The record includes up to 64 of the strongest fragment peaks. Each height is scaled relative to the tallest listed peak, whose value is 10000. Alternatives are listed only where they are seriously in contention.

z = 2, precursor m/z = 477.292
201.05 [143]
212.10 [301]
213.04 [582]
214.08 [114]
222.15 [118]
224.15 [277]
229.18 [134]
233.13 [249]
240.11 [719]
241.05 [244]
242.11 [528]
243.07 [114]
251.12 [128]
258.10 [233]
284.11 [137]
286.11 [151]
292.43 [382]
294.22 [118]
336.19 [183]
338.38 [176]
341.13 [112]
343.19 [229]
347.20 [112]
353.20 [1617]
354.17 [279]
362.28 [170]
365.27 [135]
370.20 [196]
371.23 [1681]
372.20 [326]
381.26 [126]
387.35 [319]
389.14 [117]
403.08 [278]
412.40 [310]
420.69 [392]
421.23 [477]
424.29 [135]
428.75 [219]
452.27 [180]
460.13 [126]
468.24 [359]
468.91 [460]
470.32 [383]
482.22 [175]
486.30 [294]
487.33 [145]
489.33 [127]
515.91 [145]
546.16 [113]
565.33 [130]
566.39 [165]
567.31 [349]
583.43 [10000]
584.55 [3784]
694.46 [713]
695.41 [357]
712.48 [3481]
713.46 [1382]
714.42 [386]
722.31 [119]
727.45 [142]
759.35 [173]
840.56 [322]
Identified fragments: 583.43: y5; 584.55: y5 isotope; 371.23: y3 or b4; 353.20: b4-H2O or y3-H2O; 240.11: b3-H2O; 470.32: b5; 258.10: b3
Leading candidate: GSLIVLSHK
How sure: more likely than not
Also possible: nothing close
Precursor neutral mass: 952.569 Da

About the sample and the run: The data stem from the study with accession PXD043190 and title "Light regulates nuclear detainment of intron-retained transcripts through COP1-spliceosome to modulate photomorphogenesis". Sampled organism(s): Arabidopsis thaliana. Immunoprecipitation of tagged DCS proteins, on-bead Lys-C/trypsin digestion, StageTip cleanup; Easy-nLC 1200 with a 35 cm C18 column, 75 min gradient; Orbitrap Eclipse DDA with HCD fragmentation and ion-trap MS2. The sample was digested using trypsin. Fragmentation used: HCD. Fragment masses are of low resolution, good to about 0.5 m/z.